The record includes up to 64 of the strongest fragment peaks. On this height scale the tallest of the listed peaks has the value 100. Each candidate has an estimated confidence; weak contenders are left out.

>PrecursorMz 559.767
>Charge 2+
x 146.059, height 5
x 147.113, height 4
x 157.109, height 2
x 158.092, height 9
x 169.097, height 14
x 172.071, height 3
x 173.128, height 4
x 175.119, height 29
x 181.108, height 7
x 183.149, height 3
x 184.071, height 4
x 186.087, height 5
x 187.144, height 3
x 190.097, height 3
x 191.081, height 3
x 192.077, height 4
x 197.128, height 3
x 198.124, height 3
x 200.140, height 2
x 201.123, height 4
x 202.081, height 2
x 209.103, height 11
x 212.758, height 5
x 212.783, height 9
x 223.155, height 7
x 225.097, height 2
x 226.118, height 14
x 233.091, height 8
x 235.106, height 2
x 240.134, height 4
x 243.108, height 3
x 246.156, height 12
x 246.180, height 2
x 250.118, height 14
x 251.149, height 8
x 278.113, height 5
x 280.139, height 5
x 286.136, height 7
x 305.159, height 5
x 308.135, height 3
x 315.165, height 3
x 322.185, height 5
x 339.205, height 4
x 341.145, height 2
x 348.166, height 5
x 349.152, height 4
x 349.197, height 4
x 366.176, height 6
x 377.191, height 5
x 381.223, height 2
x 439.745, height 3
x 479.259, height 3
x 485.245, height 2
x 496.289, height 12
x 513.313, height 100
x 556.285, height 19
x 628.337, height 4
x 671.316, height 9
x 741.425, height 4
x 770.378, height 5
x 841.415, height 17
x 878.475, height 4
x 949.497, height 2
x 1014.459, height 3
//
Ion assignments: 157.109 is y1-H2O, 158.092 is y1-NH3, 175.119 is y1, 250.118 is a2, 278.113 is b2, 286.136 is int. AVD, 305.159 is y2-NH3, 322.185 is y2, 349.152 is b3, 485.245 is y3, 556.285 is y4, 671.316 is y5, 770.378 is y6, 841.415 is y7
Match: NYAVDAYFR 99%
Modifications: none | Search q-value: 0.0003 | Specificity: one end was not made by the enzyme | Order not shown by the fragments: N1-Y2

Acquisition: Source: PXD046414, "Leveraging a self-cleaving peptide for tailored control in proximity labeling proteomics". The sample analysed here came from Homo sapiens. Sample conditions: material: cells; extract: streptavidin pull-down of biotinylated proteins. Proteolysis: trypsin. Which instrument? Q Exactive HF. Processing: isotope clusters collapsed and converted to charge 1; other peaks left as measured.